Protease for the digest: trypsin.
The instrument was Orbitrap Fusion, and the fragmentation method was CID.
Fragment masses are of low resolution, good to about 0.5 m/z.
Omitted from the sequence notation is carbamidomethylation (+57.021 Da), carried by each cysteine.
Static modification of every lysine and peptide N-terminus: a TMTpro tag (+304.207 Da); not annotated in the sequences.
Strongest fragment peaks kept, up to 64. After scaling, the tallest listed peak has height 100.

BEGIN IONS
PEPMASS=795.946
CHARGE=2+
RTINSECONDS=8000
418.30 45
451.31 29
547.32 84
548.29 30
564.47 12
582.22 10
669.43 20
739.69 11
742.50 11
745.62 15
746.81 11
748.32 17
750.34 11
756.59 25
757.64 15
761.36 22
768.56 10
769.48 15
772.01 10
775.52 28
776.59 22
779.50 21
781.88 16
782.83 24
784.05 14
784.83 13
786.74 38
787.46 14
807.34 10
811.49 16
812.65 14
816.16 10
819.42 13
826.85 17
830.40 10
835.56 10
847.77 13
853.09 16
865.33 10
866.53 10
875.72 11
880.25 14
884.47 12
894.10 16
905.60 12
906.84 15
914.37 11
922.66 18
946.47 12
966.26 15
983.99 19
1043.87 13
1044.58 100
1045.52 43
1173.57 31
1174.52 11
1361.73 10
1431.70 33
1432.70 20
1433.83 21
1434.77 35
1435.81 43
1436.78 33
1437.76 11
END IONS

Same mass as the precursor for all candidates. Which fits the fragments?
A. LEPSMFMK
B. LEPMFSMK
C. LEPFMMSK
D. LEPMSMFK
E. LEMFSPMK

Best fit: B
b and y ion matches: 6 for A, 10 for B, 7 for C, 7 for D and 6 for E.

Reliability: 98%
Annotated peaks: y1+ (451.31); y3+ (669.43); y6+ (1044.58); y7+ (1173.57); b1+ (418.30); b2+ (547.32); b4+ (775.52); b5+ (922.66); prec-H2O++ (786.74); b2+ M+1 (548.29); y6+ M+1 (1045.52); y7+ M+1 (1174.52)